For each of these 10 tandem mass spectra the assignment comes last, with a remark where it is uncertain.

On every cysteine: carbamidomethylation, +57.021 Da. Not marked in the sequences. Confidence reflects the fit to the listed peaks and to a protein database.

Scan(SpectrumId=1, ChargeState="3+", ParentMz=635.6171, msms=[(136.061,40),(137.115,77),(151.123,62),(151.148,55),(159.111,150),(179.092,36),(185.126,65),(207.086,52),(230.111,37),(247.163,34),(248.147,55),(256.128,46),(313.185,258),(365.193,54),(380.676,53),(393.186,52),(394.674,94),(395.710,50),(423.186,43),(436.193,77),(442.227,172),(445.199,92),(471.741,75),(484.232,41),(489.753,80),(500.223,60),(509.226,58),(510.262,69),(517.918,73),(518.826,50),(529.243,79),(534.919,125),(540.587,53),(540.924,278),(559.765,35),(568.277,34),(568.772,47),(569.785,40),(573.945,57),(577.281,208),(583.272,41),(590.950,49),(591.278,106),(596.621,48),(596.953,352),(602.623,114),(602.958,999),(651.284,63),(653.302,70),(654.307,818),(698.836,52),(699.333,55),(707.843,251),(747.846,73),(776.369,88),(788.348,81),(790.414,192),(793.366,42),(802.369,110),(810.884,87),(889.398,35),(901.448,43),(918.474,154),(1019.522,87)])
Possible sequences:
1. SVS(ph)HGSNHTQK(+8)PDEQR(+10) | more likely than not
2. S(ph)VSHGSNHTQK(+8)PDEQR(+10) | less likely
Peak labels (best match): 159.111 -> a2+ | 185.126 -> y1+ | 230.111 -> TQ internal | 256.128 -> b3-H3PO4+ | 313.185 -> y2+ | 393.186 -> b4-H3PO4+ | 394.674 -> b8-H3PO4++ | 395.710 -> y6++ | 442.227 -> y3+ | 445.199 -> b9-H3PO4++ | 509.226 -> b10-H3PO4++ | 510.262 -> y8++ | 517.918 -> y13+++ | 569.785 -> y9-H2O++ | 577.281 -> b11-H3PO4++ | 602.958 -> precursor-H3PO4+++ | 651.284 -> b7-H3PO4+ | 654.307 -> y5+ | 698.836 -> y12-H2O++ | 699.333 -> y12-NH3++ | 707.843 -> y12++ | 747.846 -> b14-H3PO4++ | 776.369 -> y13++ | 788.348 -> b8-H3PO4+ | 790.414 -> y6+ | 810.884 -> y14-H3PO4++ | 889.398 -> b9-H3PO4+ | 901.448 -> y7-NH3+ | 918.474 -> y7+ | 1019.522 -> y8+

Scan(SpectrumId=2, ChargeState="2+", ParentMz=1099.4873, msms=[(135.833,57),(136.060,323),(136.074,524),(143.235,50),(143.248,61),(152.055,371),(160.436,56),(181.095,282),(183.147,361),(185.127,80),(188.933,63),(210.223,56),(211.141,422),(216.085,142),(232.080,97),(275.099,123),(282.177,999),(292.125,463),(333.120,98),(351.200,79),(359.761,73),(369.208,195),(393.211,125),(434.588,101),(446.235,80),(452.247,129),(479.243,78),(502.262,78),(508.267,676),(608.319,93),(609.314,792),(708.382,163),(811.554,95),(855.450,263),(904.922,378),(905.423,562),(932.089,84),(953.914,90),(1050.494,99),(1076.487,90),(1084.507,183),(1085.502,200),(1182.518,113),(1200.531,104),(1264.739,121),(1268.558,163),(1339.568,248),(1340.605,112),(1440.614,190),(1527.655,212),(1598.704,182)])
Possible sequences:
1. YQPLASTAS(ph)DNDFVTPEPR(+10) | almost certain
Calculated monoisotopic mass: 2196.9604 Da | Precursor mass error: -0.2 ppm | Intensity explained: 69%
Peak labels: 136.074 -> imm Y | 183.147 -> PL-CO internal | 185.127 -> y1+ | 211.141 -> PL internal | 275.099 -> b2-NH3+ | 282.177 -> y2+ | 292.125 -> b2+ | 369.208 -> PLAS internal | 393.211 -> y3-H2O+ | 502.262 -> b4+ | 508.267 -> y4+ | 609.314 -> y5+ | 708.382 -> y6+ | 855.450 -> y7+ | 904.922 -> y17-H3PO4++ | 905.423 -> y17-H3PO4++ isotope | 953.914 -> y17++ | 1050.494 -> precursor-H3PO4++ | 1084.507 -> y9+ | 1085.502 -> y9+ isotope | 1182.518 -> y10-NH3+ | 1268.558 -> y11-H3PO4+ | 1527.655 -> y14-H3PO4+ | 1598.704 -> y15-H3PO4+

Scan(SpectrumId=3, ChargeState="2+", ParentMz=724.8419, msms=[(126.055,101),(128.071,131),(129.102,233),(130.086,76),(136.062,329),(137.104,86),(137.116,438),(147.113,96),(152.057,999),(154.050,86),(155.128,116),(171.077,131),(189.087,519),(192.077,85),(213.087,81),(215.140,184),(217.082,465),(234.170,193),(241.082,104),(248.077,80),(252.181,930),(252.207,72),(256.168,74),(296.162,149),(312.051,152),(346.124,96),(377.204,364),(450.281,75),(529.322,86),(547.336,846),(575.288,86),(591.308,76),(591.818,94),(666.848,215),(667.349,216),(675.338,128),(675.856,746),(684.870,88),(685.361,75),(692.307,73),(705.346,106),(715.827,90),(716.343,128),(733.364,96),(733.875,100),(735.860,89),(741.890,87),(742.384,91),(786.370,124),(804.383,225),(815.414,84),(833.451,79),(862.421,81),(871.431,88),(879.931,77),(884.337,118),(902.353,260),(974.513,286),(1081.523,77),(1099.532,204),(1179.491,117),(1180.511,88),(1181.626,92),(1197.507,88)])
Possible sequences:
1. K(+8)GNS(ph)PNSEPPTPK(+8) | almost certain
Calculated monoisotopic mass: 1447.6679 Da | Precursor mass error: +0.9 ppm | Intensity explained: 53%
Peak labels: 137.116 -> y1-H2O+ | 155.128 -> y1+ | 189.087 -> SE-CO internal | 217.082 -> SE internal | 234.170 -> y2-H2O+ | 252.181 -> y2+ | 296.162 -> PPT internal | 377.204 -> b4-H3PO4+ | 450.281 -> y4+ | 529.322 -> y5-H2O+ | 547.336 -> y5+ | 675.338 -> b7-H3PO4+ | 675.856 -> precursor-H3PO4++ | 804.383 -> b8-H3PO4+ | 884.337 -> b8-H2O+ | 902.353 -> b8+ | 974.513 -> y9+ | 1099.532 -> b11-H3PO4+ | 1179.491 -> b11-H2O+ | 1180.511 -> b11-H2O+ isotope | 1197.507 -> b11+

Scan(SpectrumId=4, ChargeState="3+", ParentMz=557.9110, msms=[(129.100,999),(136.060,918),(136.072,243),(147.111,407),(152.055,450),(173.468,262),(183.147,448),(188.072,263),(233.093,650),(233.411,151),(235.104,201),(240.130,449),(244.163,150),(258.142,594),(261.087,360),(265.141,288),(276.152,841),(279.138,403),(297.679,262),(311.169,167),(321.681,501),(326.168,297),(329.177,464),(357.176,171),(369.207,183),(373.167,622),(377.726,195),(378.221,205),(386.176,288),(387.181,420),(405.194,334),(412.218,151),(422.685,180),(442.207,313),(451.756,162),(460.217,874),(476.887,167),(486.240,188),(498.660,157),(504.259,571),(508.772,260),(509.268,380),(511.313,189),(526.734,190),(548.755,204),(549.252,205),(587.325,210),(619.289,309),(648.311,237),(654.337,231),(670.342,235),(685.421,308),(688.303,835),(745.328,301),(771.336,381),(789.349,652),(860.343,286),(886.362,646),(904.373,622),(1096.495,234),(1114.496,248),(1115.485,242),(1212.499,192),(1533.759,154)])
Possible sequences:
1. MEKAPIDTS(ph)DVEEK | highly likely
2. MEKAPIDT(ph)SDVEEK | less likely
Calculated monoisotopic mass: 1670.7110 Da | Precursor mass error: +0.1 ppm | Intensity explained: 45%
Peak labels (best match): 129.100 -> y1-H2O+ | 147.111 -> y1+ | 233.093 -> a2+ | 258.142 -> y2-H2O+ | 261.087 -> b2+ | 276.152 -> y2+ | 279.138 -> b5++ | 311.169 -> EKA-H2O internal | 326.168 -> PID internal | 329.177 -> EKA internal | 387.181 -> y3-H2O+ | 405.194 -> y3+ | 442.207 -> b4-H2O+ | 460.217 -> b4+ | 504.259 -> y4+ | 619.289 -> y5+ | 688.303 -> y6-H3PO4+ | 789.349 -> y7-H3PO4+ | 904.373 -> y8-H3PO4+ | 1212.499 -> y10+

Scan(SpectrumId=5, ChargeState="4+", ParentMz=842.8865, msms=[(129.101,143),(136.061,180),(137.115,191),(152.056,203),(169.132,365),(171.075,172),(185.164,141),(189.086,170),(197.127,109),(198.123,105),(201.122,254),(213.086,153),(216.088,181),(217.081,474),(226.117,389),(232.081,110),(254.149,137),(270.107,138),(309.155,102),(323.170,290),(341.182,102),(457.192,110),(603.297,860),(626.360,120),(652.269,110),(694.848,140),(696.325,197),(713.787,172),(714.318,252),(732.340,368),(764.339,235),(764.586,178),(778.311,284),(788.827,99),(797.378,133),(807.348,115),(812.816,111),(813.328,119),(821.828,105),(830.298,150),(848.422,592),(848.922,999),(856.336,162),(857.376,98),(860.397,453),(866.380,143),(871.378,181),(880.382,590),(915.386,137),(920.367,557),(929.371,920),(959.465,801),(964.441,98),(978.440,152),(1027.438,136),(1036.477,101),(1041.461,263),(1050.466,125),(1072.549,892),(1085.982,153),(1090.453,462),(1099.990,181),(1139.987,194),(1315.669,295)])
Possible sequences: unknown

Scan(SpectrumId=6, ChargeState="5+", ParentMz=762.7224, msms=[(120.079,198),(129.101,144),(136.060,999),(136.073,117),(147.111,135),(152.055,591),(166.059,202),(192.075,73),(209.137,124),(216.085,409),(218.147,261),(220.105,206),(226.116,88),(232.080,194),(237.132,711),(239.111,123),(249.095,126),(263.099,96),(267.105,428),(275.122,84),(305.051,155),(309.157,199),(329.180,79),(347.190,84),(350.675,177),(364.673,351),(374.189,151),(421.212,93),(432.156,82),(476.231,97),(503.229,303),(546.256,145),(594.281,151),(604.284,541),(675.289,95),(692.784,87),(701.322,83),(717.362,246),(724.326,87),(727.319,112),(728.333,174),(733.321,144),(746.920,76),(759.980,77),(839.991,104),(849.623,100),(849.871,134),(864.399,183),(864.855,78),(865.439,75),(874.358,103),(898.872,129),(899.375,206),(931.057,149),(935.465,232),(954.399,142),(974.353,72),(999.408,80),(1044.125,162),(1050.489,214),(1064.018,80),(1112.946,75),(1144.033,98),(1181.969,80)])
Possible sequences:
1. VHHEPQLS(ph)DKVHNDAQS(ph)FDYDHDAFLGAEEAK | almost certain
Calculated monoisotopic mass: 3808.5832 Da | Precursor mass error: -2.0 ppm | Intensity explained: 54%
Peak labels: 120.079 -> imm F | 129.101 -> y1-H2O+ | 136.073 -> imm Y | 147.111 -> y1+ | 209.137 -> a2+ | 218.147 -> y2+ | 226.116 -> PQ internal | 237.132 -> b2+ | 239.111 -> HE-CO internal | 249.095 -> HE-H2O internal | 263.099 -> FD internal | 267.105 -> HE internal | 275.122 -> HH internal | 329.180 -> y3-H2O+ | 347.190 -> y3+ | 350.675 -> y7-NH3++ | 364.673 -> b6++ | 374.189 -> b3+ | 421.212 -> b7++ | 476.231 -> y4+ | 503.229 -> b4+ | 594.281 -> y11++ | 604.284 -> y6+ | 717.362 -> y7+ | 724.326 -> y13-H2O++ | 728.333 -> b6+ | 733.321 -> y13++ | 849.871 -> b14-H2O++ | 898.872 -> y16-H3PO4++ | 899.375 -> y16-H3PO4++ isotope | 935.465 -> y9+ | 1050.489 -> y10+ | 1112.946 -> y20-H3PO4++

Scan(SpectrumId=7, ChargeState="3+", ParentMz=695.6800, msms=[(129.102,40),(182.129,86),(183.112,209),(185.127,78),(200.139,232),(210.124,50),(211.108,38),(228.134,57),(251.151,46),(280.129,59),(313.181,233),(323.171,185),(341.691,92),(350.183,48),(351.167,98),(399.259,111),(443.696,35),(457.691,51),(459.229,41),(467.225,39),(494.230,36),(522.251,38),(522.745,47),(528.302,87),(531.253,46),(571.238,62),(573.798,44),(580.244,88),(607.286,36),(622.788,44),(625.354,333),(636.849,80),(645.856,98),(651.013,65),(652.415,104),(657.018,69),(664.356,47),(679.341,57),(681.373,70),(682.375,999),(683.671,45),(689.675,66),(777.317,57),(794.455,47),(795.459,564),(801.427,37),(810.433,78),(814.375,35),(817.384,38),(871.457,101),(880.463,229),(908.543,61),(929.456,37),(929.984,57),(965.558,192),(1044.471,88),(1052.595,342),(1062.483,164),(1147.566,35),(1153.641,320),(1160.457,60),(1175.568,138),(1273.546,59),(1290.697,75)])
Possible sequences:
1. QVSAS(ph)ELHTSGILGPETLR(+10) | about even
2. QVS(ph)ASELHTSGILGPETLR(+10) | about even
Peak labels (best match): 185.127 -> y1+ | 210.124 -> b2-H2O+ | 211.108 -> b2-NH3+ | 228.134 -> b2+ | 251.151 -> LH internal | 313.181 -> y5++ | 341.691 -> y6++ | 399.259 -> y3+ | 457.691 -> b8-H2O++ | 528.302 -> y4+ | 580.244 -> b11-H2O++ | 625.354 -> y5+ | 636.849 -> y12-H2O++ | 645.856 -> y12++ | 682.375 -> y6+ | 689.675 -> precursor-H2O+++ | 777.317 -> b7-H2O+ | 795.459 -> y7+ | 801.427 -> y15-H3PO4++ | 880.463 -> y17-H3PO4++ | 908.543 -> y8+ | 929.456 -> y17++ | 965.558 -> y9+ | 1052.595 -> y10+ | 1153.641 -> y11+ | 1160.457 -> b11-NH3+ | 1273.546 -> b12-NH3+ | 1290.697 -> y12+

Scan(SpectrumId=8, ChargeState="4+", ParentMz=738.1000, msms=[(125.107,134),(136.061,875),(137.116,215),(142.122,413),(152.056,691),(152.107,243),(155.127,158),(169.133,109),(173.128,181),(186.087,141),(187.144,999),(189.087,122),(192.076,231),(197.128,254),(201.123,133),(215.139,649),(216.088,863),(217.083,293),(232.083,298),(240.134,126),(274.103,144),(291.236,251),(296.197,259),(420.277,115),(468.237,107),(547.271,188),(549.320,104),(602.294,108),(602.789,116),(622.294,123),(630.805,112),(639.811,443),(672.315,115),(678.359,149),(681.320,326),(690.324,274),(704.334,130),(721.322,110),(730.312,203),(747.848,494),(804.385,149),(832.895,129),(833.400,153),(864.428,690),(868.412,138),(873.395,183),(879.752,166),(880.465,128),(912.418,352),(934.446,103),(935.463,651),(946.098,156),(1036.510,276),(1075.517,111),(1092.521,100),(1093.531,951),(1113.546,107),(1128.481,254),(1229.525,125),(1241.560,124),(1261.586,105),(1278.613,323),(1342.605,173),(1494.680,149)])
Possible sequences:
1. LTVENS(ph)PK(+8)QEAGISEGQGTAGEEEEK(+8)K(+8) | almost certain
Calculated monoisotopic mass: 2948.3714 Da | Precursor mass error: -0.2 ppm | Intensity explained: 63%
Peak labels: 137.116 -> y1-H2O+ | 155.127 -> y1+ | 173.128 -> TV-CO internal | 186.087 -> GQ internal | 187.144 -> a2+ | 189.087 -> SE-CO internal | 197.128 -> b2-H2O+ | 201.123 -> TV internal | 215.139 -> b2+ | 217.083 -> SE internal | 274.103 -> SEG internal | 291.236 -> y2+ | 296.197 -> b3-H2O+ | 420.277 -> y3+ | 468.237 -> y8++ | 547.271 -> y10++ | 549.320 -> y4+ | 602.294 -> y11-H2O++ | 602.789 -> y11-NH3++ | 622.294 -> y18+++ | 630.805 -> y12-H2O++ | 639.811 -> y12++ | 678.359 -> y5+ | 704.334 -> y13++ | 747.848 -> y14++ | 804.385 -> y15++ | 832.895 -> y16++ | 833.400 -> y16++ isotope | 864.428 -> y7+ | 868.412 -> y17++ | 912.418 -> y25+++ | 935.463 -> y8+ | 946.098 -> y26+++ | 1036.510 -> y9+ | 1075.517 -> y10-H2O+ | 1093.531 -> y10+ | 1113.546 -> y21++ | 1261.586 -> y12-NH3+ | 1278.613 -> y12+ | 1342.605 -> b12+ | 1494.680 -> y14+

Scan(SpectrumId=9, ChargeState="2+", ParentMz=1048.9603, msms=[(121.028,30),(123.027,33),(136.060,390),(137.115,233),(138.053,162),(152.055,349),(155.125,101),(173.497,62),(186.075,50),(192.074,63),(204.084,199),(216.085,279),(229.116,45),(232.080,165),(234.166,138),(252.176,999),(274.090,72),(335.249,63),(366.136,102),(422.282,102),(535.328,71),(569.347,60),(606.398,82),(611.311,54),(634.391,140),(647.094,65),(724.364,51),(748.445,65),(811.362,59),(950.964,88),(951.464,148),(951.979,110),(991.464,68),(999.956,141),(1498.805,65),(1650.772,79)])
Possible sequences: unassigned

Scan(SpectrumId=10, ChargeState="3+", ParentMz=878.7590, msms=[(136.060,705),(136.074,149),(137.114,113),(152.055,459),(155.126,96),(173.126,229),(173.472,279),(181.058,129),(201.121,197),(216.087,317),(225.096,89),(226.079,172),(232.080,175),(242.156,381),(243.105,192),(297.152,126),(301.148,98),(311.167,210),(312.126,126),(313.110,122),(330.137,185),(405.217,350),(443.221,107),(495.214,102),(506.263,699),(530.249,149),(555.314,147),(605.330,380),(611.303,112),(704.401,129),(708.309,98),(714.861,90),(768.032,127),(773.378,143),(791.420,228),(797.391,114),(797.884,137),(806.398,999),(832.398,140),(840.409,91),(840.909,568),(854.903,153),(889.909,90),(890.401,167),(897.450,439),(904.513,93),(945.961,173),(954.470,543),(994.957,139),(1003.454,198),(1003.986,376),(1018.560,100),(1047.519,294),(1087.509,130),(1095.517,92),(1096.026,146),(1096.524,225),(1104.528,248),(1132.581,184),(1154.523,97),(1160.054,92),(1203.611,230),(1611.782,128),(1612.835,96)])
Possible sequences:
1. LSQNSVNLS(ph)PSSHANNLSVVTYSK(+8) | almost certain
Calculated monoisotopic mass: 2633.2578 Da | Precursor mass error: -1.0 ppm | Intensity explained: 69%
Peak labels: 136.074 -> imm Y | 137.114 -> y1-H2O+ | 155.126 -> y1+ | 173.126 -> a2+ | 201.121 -> b2+ | 225.096 -> SH internal | 242.156 -> y2+ | 243.105 -> QN internal | 301.148 -> NSV internal | 311.167 -> b3-H2O+ | 312.126 -> SSH internal | 330.137 -> SQN internal | 405.217 -> y3+ | 443.221 -> b4+ | 506.263 -> y4+ | 530.249 -> b5+ | 605.330 -> y5+ | 611.303 -> b6-H2O+ | 704.401 -> y6+ | 791.420 -> y7+ | 797.391 -> y15-H2O++ | 797.884 -> y15-NH3++ | 806.398 -> y15++ | 840.909 -> y16-H3PO4++ | 889.909 -> y16++ | 890.401 -> y16++ isotope | 897.450 -> y17-H3PO4++ | 904.513 -> y8+ | 954.470 -> y18-H3PO4++ | 994.957 -> y18-NH3++ | 1003.454 -> y18++ | 1003.986 -> y19-H3PO4++ | 1018.560 -> y9+ | 1047.519 -> y20-H3PO4++ | 1087.509 -> y20-H2O++ | 1096.524 -> y20++ | 1104.528 -> y21-H3PO4++ | 1132.581 -> y10+ | 1203.611 -> y11+ | 1611.782 -> y15+

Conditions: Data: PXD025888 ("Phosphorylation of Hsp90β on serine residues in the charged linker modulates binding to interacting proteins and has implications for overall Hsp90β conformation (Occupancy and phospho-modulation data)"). Organism: Homo sapiens. These spectra were measured on Orbitrap Fusion.